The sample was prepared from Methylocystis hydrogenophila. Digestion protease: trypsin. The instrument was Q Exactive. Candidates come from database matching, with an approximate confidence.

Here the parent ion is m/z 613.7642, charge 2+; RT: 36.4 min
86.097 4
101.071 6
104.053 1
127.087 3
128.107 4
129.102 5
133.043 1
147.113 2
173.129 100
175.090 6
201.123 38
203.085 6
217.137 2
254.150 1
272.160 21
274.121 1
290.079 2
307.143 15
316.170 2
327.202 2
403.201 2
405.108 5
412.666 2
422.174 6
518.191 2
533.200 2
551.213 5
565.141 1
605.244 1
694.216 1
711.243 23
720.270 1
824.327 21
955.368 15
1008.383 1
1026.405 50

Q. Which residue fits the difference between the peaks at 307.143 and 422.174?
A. With a residue mass of 115.027, aspartate (D) matches the gap of 115.031.

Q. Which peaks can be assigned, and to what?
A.
| m/z | ion |
|---|---|
| 147.113 | y1 +K |
| 307.143 | y2 +C[Carbamidomethyl] |
| 422.174 | y3 +D |
| 551.213 | y4 +E |
| 711.243 | y5 +C[Carbamidomethyl] |
| 824.327 | y6 +I |
| 412.666 | y6^2 |
| 955.368 | y7 +M |
| 1026.405 | y8 +A |
| 201.123 | b2 +TV |
| 272.160 | b3 +A |
| 403.201 | b4 +M |
| 129.102 | y1-H2O |
| 533.200 | y4-H2O |
| 694.216 | y5-NH3 |
| 254.150 | b3-H2O |
| 173.129 | a2 |
| 175.090 | int. AM-CO |
| 203.085 | int. AM |
| 274.121 | int. IC[Carbamidomethyl] |
| 290.079 | int. C[Carbamidomethyl]E |
| 316.170 | int. AMI |
| 405.108 | int. C[Carbamidomethyl]ED |
| 518.191 | int. IC[Carbamidomethyl]ED |
| 565.141 | int. C[Carbamidomethyl]EDC[Carbamidomethyl] |
| 86.097 | L/I immonium |
| 104.053 | M immonium |
| 133.043 | C(cam) immonium |

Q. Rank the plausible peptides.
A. TVAMIC[Carbamidomethyl]EDC[Carbamidomethyl]K
Confidence in the match: 99%
Alternative assignments: nothing close

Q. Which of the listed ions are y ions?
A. y1, y2, y3, y4, y5, y6, y7 and y8.

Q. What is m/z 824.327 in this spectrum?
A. m/z 824.327 corresponds to y6, i.e. the last 6 residues (ICEDCK), charge 1+.

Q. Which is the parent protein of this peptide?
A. Four-helix bundle copper-binding protein (F7D13_15915, A0ABX6EQ71, Methylocystis rosea), residues 109 to 118.

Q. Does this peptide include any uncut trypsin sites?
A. None.